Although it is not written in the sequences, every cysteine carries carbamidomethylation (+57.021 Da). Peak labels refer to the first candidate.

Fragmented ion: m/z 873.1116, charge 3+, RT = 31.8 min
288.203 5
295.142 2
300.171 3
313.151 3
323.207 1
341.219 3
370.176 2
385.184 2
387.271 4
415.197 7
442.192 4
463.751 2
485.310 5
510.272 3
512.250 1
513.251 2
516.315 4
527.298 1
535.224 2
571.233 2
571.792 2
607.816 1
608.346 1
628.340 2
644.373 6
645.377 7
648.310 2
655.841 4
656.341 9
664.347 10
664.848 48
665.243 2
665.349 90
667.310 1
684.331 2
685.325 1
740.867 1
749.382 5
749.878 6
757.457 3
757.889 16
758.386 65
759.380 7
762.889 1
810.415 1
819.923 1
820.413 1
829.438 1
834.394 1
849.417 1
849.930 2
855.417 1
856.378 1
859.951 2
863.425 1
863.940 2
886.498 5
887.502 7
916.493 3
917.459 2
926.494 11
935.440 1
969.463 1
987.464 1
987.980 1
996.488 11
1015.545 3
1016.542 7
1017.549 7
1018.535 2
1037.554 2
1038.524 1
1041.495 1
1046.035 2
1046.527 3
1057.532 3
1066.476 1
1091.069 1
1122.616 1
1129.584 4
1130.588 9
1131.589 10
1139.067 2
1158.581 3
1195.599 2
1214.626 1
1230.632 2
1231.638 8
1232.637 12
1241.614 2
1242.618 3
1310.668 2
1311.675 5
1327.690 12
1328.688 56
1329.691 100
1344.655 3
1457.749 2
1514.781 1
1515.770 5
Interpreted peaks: y4 485.310; y7 +SEQ 829.438; y8 +P 926.494; y8²⁺ 463.751; y9 +M 1057.532; y10 +T 1158.581; y11 +W 1344.655; y12 +L 1457.749; y17²⁺ 996.488; y18²⁺ +V 1046.035; y19²⁺ +W 1139.067; y20²⁺ +I 1195.599; b3 +QVI 341.219; b4 +W 527.298; y17-NH3²⁺ 987.980; b3-H2O 323.207; b4-NH3 510.272; b5-H2O 608.346; b10-H2O²⁺ 571.792; b11-H2O²⁺ 628.340; y18²⁺ 13C 1046.527
Peptide call: QVIWVPGNHELWTMPSEQPQLK [probable]
Modifications: none
Elemental formula: C120H181N31O33S
Explained intensity: 9%
Bond coverage: 11 of 21
Residues the ladder does not order: Q1-V2, P6-E10, S16-Q18, P19-K22

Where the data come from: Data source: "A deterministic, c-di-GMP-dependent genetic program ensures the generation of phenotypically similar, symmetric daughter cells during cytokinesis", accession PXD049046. Sample source (organism): Myxococcus xanthus. The peptides result from digestion with trypsin. MS/MS on Orbitrap Exploris 480, fragmentation by HCD.